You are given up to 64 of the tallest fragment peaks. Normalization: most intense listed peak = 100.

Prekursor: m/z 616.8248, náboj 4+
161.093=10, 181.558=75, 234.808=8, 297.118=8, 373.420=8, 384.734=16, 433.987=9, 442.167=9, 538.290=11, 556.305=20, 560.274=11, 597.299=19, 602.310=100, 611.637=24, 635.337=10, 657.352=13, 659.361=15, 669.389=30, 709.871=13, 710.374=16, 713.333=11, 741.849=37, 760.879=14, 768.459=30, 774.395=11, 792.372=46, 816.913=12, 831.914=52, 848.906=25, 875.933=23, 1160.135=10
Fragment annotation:
713.333	y12^2
741.849	y13^2 +G
792.372	y14^2 +T
848.906	y15^2 +L
556.305	b5
669.389	b6 +I
768.459	b7 +V
384.734	b7^2
816.913	y15-CH4SO^2
538.290	b5-H2O
Likeliest peptide: K(cam)GDVVIVLTGWRPGSGFTNTM(ox)R (confidence 15%) / (cam)-KGDVVIVLTGWRP(ox)GSGFTNTMR (confidence 5%) / (cam)-KGDVVIVLTGWRPGSGFTNTM(ox)R (confidence 5%) / KGD(cam)VVIVLTGWRPGSGFTNTM(ox)R (confidence 5%) / none of these (confidence 70%)
Neutral mass: 2463.270 Da

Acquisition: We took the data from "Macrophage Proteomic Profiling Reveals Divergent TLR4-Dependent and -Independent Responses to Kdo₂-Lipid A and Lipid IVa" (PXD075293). Organism of origin: Mus musculus. Recorded for this sample: strain: immortalized bone-marrow-derived macrophages (iBMDM); material: cells; genotype: AOAH knockout; treatment: Pam3CSK4 priming then transfected Kdo2-lipid A (double stimulation); time: 6 h priming then 24 h transfection. The protease here was trypsin. Fragment spectra were generated by HCD and measured on LTQ Orbitrap Elite.